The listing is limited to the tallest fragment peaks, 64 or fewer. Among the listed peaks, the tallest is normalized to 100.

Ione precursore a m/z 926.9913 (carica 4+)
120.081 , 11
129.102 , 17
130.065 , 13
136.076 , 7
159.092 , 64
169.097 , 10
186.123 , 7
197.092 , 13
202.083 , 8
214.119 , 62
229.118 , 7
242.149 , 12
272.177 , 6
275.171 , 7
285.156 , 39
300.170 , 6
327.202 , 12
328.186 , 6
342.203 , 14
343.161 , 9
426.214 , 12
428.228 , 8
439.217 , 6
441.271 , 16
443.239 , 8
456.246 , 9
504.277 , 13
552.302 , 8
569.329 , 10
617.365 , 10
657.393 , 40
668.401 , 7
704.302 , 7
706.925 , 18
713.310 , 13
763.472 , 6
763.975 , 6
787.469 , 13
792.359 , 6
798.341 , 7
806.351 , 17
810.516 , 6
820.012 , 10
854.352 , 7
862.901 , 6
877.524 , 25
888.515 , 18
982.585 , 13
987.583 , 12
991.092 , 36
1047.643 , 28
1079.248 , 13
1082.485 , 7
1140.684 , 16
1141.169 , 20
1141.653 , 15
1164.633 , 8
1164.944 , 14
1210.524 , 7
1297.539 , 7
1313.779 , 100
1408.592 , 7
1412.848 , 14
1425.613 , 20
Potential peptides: {"VNAWTSGHNDQSQWLQVDLLVPTKVTGIITQGAK": "confident, 99%"}
Formula: C165H262N46O51
Error: +1.0 ppm
Matched intensity: 72%
Bond coverage: 17 of 33
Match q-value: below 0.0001
From protein: EGF-like repeat and discoidin I-like domain-containing protein 3 (EDIL3, O43854)
Location: 364-397
Observed mass: 3703.936 Da
Order not shown by the fragments: V1-N2, W4-Q11, S12-Q13, Q16-V17, P22-K24, G27-I28, T30-Q31, G32-K34
Identified fragments: 1313.779 -> y(13) | 159.092 -> Imm-W | 214.119 -> b(2) | 657.393 -> y(13)++ | 285.156 -> b(3) | 991.092 -> y(19)++ | 877.524 -> y(17)++ | 1425.613 -> b(13) | 706.925 -> y(14)++ | 888.515 -> y(9) | 806.351 -> b(14)++ | 129.102 -> y(1)-H2O | 441.271 -> int. VDLL | 342.203 -> int. DLL | 1412.848 -> y(14) | 197.092 -> b(2)-NH3 | 713.310 -> b(13)++ | 504.277 -> y(5) | 787.469 -> y(8) | 242.149 -> int. LQ | 327.202 -> int. PTK | 987.583 -> y(10) | 617.365 -> y(6) | 820.012 -> y(16)++ | 456.246 -> int. LQVD | 343.161 -> int. QVD | 428.228 -> int. QWL | 275.171 -> y(3) | 1408.592 -> b(13)-NH3 | 704.302 -> b(13)-H2O++ | 186.123 -> a(2) | 229.118 -> int. DL | 1210.524 -> b(11) | 300.170 -> int. WL | 272.177 -> int. WL-CO | 328.186 -> int. VDL | 763.975 -> y(15)++ iso1 | 763.472 -> y(15)++

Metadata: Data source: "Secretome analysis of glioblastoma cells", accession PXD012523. Taxon: Homo sapiens. Recorded for this sample: strain: LN308 glioblastoma cell line; material: conditioned medium (secretome); medium: serum-free DMEM; extract: ethanol-precipitated proteins, tryptic digest. The sample was digested using trypsin. Instrument: Q Exactive (fragmentation by HCD).